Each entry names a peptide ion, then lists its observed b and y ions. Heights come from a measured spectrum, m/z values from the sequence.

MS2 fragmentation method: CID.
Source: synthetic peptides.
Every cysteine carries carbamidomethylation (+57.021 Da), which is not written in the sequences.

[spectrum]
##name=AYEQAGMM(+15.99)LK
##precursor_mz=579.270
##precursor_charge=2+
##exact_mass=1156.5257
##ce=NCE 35
235.11 <24> b2, 260.20 <7> y2, 364.15 <13> b3, 397.70 <1> y7^2, 407.23 <26> y3
462.22 <29> y8^2, 492.21 <15> b4, 538.27 <17> y4, 543.75 <14> y9^2, 563.25 <48> b5
595.29 <100> y5, 620.27 <6> b6, 666.33 <62> y6, 751.31 <10> b7, 794.39 <53> y7
898.34 <8> b8, 923.43 <52> y8, 1011.43 <27> b9

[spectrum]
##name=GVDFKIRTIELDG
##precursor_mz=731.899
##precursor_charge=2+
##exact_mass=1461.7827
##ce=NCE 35
272.12 <6> b3, 304.15 <3> y3, 419.19 <5> b4, 433.19 <2> y4, 458.76 <2> y8^2
459.26 <1> b8^2, 515.81 <5> b9^2, 522.81 <1> y9^2, 546.28 <2> y5, 547.29 <4> b5
580.33 <20> b10^2, 596.34 <30> y10^2, 636.87 <26> b11^2, 647.32 <2> y6, 653.85 <12> y11^2
660.37 <13> b6, 694.38 <100> b12^2, 703.39 <8> y12^2, 803.43 <19> y7, 816.47 <6> b7
916.51 <28> y8, 917.52 <13> b8, 1030.60 <19> b9, 1044.60 <9> y9, 1159.65 <11> b10
1191.67 <2> y10, 1272.73 <2> b11, 1306.70 <2> y11

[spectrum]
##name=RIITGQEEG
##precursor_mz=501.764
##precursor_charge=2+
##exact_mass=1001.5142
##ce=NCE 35
205.08 <3> y2, 270.19 <1> b2, 334.12 <5> y3, 335.21 <3> b6^2, 383.28 <22> b3
399.73 <8> b7^2, 462.18 <4> y4, 464.25 <100> b8^2, 484.32 <32> b4, 519.20 <3> y5
541.35 <2> b5, 620.25 <15> y6, 669.40 <12> b6, 733.34 <2> y7, 798.45 <18> b7

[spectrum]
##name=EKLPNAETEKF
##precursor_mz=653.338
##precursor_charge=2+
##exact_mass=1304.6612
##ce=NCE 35
258.14 <10> b2, 294.18 <10> y2, 371.23 <41> b3, 419.70 <1> y7^2, 423.22 <5> y3
468.28 <3> b4, 506.75 <3> b9^2, 524.27 <15> y4, 524.77 <6> y9^2, 570.80 <26> b10^2
582.32 <2> b5, 588.82 <26> y10^2, 724.35 <6> y6, 782.40 <5> b7, 838.39 <3> y7
883.45 <7> b8, 935.45 <100> y8, 1012.49 <8> b9, 1048.53 <33> y9, 1140.59 <2> b10

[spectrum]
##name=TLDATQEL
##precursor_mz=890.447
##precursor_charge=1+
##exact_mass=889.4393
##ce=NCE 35
389.20 <7> y3, 401.20 <3> b4, 490.25 <6> y4, 502.25 <5> b5, 561.29 <5> y5
630.31 <25> b6, 676.31 <24> y6, 759.35 <100> b7

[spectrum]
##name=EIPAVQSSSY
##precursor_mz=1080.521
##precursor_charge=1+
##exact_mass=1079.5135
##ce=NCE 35
510.29 <3> b5, 571.24 <9> y5, 638.35 <5> b6, 670.30 <6> y6, 725.38 <4> b7
812.41 <10> b8, 838.39 <100> y8, 899.45 <18> b9

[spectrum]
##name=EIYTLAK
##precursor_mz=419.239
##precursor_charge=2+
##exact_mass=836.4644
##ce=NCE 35
147.11 <12> y1, 216.64 <2> y4^2, 218.15 <100> y2, 243.13 <7> b2, 298.18 <36> y5^2
331.23 <90> y3, 354.72 <3> y6^2, 406.20 <9> b3, 432.28 <87> y4, 507.24 <28> b4
595.34 <71> y5, 620.33 <26> b5, 691.37 <7> b6, 708.43 <2> y6

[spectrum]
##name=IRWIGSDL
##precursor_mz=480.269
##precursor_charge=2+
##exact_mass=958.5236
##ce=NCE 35
247.13 <33> y2, 270.19 <17> b2, 334.16 <8> y3, 357.21 <2> b6^2, 391.18 <41> y4
414.72 <73> b7^2, 423.73 <2> y7^2, 456.27 <12> b3, 504.27 <10> y5, 569.36 <100> b4
626.38 <21> b5, 690.35 <21> y6, 713.41 <40> b6, 828.44 <60> b7, 846.45 <5> y7

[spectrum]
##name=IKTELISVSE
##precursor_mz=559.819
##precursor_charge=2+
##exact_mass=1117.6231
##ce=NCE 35
235.09 <31> y2, 242.19 <2> b2, 334.16 <2> y3, 343.23 <2> b3, 349.73 <1> b6^2
393.24 <3> b7^2, 421.19 <46> y4, 442.78 <2> b8^2, 472.28 <6> b4, 486.29 <6> b9^2
503.28 <3> y9^2, 534.28 <19> y5, 585.36 <10> b5, 647.36 <5> y6, 698.44 <100> b6
776.40 <8> y7, 785.48 <7> b7, 877.45 <6> y8, 884.55 <28> b8, 971.58 <8> b9